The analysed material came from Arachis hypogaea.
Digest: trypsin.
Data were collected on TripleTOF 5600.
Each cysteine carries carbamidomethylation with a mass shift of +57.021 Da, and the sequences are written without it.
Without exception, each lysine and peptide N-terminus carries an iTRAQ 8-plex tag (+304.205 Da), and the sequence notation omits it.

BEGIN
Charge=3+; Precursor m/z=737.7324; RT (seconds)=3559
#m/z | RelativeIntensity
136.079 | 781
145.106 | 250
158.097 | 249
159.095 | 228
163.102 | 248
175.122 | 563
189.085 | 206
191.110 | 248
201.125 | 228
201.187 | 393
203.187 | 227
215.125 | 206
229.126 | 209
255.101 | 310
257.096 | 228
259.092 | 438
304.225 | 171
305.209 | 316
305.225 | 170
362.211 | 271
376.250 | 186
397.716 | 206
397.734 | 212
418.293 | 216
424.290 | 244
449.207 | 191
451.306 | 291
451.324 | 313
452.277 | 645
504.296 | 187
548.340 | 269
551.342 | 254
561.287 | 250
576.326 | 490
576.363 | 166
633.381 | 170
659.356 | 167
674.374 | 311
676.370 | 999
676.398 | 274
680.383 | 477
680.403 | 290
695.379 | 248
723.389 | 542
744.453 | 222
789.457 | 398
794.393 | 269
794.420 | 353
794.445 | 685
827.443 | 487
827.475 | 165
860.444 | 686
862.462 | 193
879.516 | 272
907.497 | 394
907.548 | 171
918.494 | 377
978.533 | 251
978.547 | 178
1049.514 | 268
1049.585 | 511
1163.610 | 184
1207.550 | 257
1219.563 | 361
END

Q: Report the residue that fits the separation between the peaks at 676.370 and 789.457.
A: The spacing comes out at 113.087. That corresponds to leucine or isoleucine (L/I), residue mass 113.084.

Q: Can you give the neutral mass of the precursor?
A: A neutral mass of 2210.175 Da follows from (m/z − 1.00728) × 3.

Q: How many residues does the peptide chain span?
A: Residue count: 17.

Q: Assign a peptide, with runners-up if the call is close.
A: EAAFALAALMEIPIQYR
Chance of being right: 0.99

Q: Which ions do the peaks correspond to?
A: whole tag (305.209); y3-NH3 (449.207); a3 (548.340); b3 (576.326); y5-NH3 (659.356); y5 (676.370); b4 (723.389); y6 (789.457); b5 (794.420); a6 (879.516); b6 (907.497); y7 (918.494); b7 (978.547); b8 (1049.585)

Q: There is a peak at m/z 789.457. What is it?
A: The annotation at m/z 789.457 is y6, which stands for the last 6 residues (IPIQYR), charge 1+.